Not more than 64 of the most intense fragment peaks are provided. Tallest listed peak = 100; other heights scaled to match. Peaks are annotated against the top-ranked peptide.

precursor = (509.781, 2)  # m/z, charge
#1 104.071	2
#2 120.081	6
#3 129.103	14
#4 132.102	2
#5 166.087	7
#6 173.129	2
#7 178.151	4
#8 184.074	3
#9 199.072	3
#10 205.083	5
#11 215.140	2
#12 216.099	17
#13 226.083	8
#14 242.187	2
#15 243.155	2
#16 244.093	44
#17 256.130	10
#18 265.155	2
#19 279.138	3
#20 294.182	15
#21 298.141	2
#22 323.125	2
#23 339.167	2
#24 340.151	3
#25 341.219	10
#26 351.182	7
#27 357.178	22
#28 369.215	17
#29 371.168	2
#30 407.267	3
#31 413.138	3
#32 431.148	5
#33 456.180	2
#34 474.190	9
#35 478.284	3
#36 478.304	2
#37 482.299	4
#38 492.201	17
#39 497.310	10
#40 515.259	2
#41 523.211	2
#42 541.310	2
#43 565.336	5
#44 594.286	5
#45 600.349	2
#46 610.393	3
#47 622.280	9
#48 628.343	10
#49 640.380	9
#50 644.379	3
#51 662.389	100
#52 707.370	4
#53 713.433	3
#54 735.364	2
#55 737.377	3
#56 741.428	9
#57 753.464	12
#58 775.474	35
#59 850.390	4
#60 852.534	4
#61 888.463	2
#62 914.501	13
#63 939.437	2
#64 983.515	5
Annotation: 166.087 y1, 294.182 y2, 407.267 y3, 478.304 y4, 565.336 y5, 662.389 y6, 775.474 y7, 244.093 b2, 357.178 b3, 644.379 y6-H2O, 226.083 b2-H2O, 339.167 b3-H2O, 340.151 b3-NH3, 594.286 b6-H2O, 707.370 b7-H2O, 216.099 a2, 242.187 int IK, 256.130 int PSA, 369.215 int LPSA, 497.310 int PSAIK, 120.081 imm(F)
Peptide matches:
* NELPSAIKF - 0.99
Bond coverage: 7 of 8
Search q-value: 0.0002
Protein match: Sodium-coupled neutral amino acid symporter 1 (SLC38A1, Q9H2H9)
Location: 171-179
Taxon: Homo sapiens
Observed mass: 1017.547 Da
Order not fixed by the main ion series: N1-E2

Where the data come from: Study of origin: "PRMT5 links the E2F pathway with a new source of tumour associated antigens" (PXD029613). The sample was sourced from Homo sapiens. Sample details: strain: HCT116; material: colon cancer cells. No digest: the peptides were measured without adding a protease. Mass spectrometer: Orbitrap Fusion Lumos.